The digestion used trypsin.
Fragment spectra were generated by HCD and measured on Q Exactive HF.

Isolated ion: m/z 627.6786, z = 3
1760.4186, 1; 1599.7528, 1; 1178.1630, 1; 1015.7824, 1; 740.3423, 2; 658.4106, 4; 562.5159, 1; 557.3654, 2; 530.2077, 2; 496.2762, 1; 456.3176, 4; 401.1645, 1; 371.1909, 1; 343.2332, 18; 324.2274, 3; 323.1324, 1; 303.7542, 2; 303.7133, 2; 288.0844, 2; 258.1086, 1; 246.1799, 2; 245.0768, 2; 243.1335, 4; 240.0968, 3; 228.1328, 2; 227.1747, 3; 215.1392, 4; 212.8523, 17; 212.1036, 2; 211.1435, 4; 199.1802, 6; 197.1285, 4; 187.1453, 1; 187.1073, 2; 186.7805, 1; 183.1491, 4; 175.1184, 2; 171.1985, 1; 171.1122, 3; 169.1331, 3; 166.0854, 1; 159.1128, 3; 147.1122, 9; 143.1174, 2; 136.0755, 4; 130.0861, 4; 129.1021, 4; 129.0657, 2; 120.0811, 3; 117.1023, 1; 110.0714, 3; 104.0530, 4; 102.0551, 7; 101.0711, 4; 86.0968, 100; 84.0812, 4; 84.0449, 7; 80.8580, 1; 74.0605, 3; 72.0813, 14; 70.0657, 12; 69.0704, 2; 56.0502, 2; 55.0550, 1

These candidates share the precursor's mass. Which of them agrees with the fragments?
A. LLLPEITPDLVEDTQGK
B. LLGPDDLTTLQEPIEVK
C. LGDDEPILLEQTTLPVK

Pick C, LGDDEPILLEQTTLPVK.

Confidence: very strong
Peak assignments: 86.0968 (immonium L/I) | 343.2332 (y3) | 72.0813 (immonium V) | 70.0657 (immonium P) | 147.1122 (y1) | 102.0551 (immonium E) | 84.0449 (immonium E-H2O) | 199.1802 (IL-CO internal) | 84.0812 (immonium K-NH3) | 456.3176 (y4) | 129.1021 (y1-H2O) | 215.1392 (TL internal) | 130.0861 (y1-NH3) | 183.1491 (PI-CO internal) | 101.0711 (immonium Q) | 243.1335 (LE internal) | 658.4106 (y6) | 197.1285 (PV internal) | 211.1435 (PI internal) | 74.0605 (y1++) | 169.1331 (PV-CO internal) | 171.1122 (b2) | 324.2274 (PIL internal) | 240.0968 (EQ-H2O internal) | 227.1747 (IL internal) | 530.2077 (b5) | 557.3654 (y5) | 245.0768 (DE internal) | 143.1174 (a2) | 740.3423 (b7) | 288.0844 (GDD internal) | 246.1799 (y2) | 401.1645 (b4) | 258.1086 (EQ internal) | 371.1909 (LEQ internal) | 187.1453 (TL-CO internal)